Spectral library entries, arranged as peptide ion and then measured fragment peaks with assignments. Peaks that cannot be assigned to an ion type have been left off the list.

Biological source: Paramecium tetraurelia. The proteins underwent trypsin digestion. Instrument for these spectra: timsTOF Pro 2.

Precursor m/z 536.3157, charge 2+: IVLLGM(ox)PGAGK
86.097; 100.0 imm. L/I | 185.165; 43.6 a2 | 213.159; 41.9 b2
633.300; 32.1 y7 | 429.245; 29.6 y5 | 859.462; 25.2 y9
129.102; 23.1 y1-H2O | 84.081; 16.7 imm. K-NH3 | 130.086; 14.6 y1-NH3
795.466; 11.6 y9-CH4SO | 746.385; 9.3 y8 | 326.242; 9.1 b3
199.180; 8.1 int. LL-CO | 147.112; 8.0 y1 | 569.301; 6.7 y7-CH4SO
227.176; 3.8 int. LL
Conf.: 0.99

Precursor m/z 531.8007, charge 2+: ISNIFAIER
86.097; 100.0 imm. L/I | 635.348; 88.2 y5 | 862.478; 39.0 y7
949.497; 37.0 y8 | 201.123; 28.5 b2 | 488.282; 27.5 y4
87.056; 23.3 imm. N | 173.128; 21.5 a2 | 175.118; 20.9 y1
120.081; 20.7 imm. F | 748.439; 17.2 y6 | 315.165; 14.1 b3
84.045; 9.5 imm. E-H2O | 202.082; 7.5 int. SN | 297.156; 7.3 b3-H2O
Conf.: 0.99

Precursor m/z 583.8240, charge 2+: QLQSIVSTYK
86.097; 100.0 imm. L/I | 147.113; 42.7 y1 | 498.255; 29.9 y4
574.814; 29.2 parent-H2O²⁺ | 797.438; 28.5 y7 | 597.321; 26.2 y5
310.177; 24.8 y2 | 136.075; 23.6 imm. Y | 129.102; 19.6 y1-H2O
101.071; 19.6 a1 | 189.086; 18.6 int. ST | 242.150; 15.4 b2
84.081; 14.9 imm. K-NH3 | 130.086; 14.3 y1-NH3 | 225.121; 11.9 b2-NH3
214.156; 11.0 a2
Conf.: 0.99

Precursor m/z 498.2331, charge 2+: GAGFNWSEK
101.071; 100.0 a2 | 867.396; 83.2 y7 | 129.066; 60.2 b2
120.081; 58.7 imm. F | 663.308; 47.0 y5 | 549.267; 23.9 y4
363.187; 22.1 y3 | 129.102; 21.2 y1-H2O | 147.113; 20.0 y1
84.045; 13.9 imm. E-H2O | 810.374; 10.3 y6 | 258.145; 8.7 y2-H2O
84.081; 8.3 imm. K-NH3 | 186.087; 8.2 b3 | 319.141; 7.0 int. GFN
301.130; 6.1 int. NW | 87.056; 5.9 imm. N | 130.087; 5.3 y1-NH3
159.091; 5.0 imm. W
Conf.: 0.99